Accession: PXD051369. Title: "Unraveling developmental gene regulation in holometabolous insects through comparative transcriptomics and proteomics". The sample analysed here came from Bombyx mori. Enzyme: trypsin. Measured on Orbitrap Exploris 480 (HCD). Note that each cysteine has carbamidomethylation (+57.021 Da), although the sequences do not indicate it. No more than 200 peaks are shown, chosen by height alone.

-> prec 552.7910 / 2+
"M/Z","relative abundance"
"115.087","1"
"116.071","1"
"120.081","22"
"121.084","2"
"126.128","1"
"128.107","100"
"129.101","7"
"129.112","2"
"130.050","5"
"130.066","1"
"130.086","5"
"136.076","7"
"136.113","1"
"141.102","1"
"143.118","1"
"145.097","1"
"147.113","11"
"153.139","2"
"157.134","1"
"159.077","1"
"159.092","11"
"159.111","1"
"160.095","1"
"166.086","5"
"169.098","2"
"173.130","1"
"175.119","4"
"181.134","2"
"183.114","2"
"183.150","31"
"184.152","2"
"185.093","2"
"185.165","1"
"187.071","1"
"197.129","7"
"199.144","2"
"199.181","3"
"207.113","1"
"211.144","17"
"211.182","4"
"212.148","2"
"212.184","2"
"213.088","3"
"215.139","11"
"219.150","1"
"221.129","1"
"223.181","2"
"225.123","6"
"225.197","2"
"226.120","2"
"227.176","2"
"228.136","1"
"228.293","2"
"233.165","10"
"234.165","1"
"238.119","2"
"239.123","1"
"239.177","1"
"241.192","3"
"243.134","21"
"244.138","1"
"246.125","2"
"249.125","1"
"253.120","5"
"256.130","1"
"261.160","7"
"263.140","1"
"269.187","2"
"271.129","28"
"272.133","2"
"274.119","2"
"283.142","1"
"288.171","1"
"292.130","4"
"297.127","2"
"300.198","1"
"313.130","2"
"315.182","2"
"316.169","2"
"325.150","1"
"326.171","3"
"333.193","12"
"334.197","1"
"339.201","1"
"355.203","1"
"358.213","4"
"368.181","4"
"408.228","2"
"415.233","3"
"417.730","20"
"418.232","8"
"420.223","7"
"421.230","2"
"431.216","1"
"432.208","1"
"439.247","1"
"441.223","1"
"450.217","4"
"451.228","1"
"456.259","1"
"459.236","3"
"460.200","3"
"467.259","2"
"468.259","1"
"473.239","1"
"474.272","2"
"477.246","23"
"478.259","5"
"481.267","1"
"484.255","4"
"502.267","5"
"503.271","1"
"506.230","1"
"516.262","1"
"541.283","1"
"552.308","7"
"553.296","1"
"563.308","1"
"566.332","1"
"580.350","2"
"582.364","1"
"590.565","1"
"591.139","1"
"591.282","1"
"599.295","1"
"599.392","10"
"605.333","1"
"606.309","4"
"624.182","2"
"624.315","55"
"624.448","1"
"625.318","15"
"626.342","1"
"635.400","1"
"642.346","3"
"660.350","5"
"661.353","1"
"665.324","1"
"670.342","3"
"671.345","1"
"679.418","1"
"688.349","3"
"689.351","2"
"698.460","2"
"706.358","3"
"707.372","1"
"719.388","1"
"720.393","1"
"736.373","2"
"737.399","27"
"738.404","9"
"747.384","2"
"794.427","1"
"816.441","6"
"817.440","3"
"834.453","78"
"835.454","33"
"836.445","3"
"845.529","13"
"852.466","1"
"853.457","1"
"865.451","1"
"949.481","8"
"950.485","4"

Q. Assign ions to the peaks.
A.
120.081: immonium F
121.084: immonium F isotope
128.107: a1+
129.101: y1-H2O+
129.112: a1+ isotope
130.086: y1-NH3+
147.113: y1+
159.092: immonium W
160.095: immonium W isotope
183.150: internal PL-CO
184.152: internal PL-CO isotope
185.093: internal DP-CO
211.144: internal PL
212.148: internal PL isotope
213.088: internal DP
233.165: internal LF-CO
243.134: a2+
244.138: a2+ isotope
246.125: internal SW-CO
253.120: b2-H2O+
261.160: internal LF
271.129: b2+
272.133: b2+ isotope
274.119: internal SW
292.130: internal FGS
315.182: y2-H2O+
316.169: y2-NH3+
326.171: internal DPL
333.193: y2+
334.197: y2+ isotope
358.213: internal PLF
368.181: b3+
415.233: internal PLFG
417.730: y7++
418.232: y7++ isotope
420.223: y3+
421.230: y3+ isotope
459.236: y4-H2O+
473.239: internal DPLF
477.246: y4+
481.267: b4+
502.267: internal PLFGS
503.271: internal PLFGS isotope
606.309: y5-H2O+
624.315: y5+
625.318: y5+ isotope
688.349: internal PLFGSW
689.351: internal PLFGSW isotope
719.388: y6-H2O+
720.393: y6-H2O+ isotope
737.399: y6+
738.404: y6+ isotope
816.441: y7-H2O+
817.440: y7-H2O+ isotope
834.453: y7+
835.454: y7+ isotope
949.481: y8+
950.485: y8+ isotope

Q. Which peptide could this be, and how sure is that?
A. [+42.0106]-LDPLFGSWK
Confidence: probable, 85%

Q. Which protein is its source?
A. Large ribosomal subunit protein uL4 C-terminal domain-containing protein (692659, A0A8R2C6L3), residues 263 to 271 (not unique: other genes encoding it, 1).

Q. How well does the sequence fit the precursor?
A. The theoretical m/z is 552.7898, which gives an error of +2.1 ppm.

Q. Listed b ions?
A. b2, b3 and b4.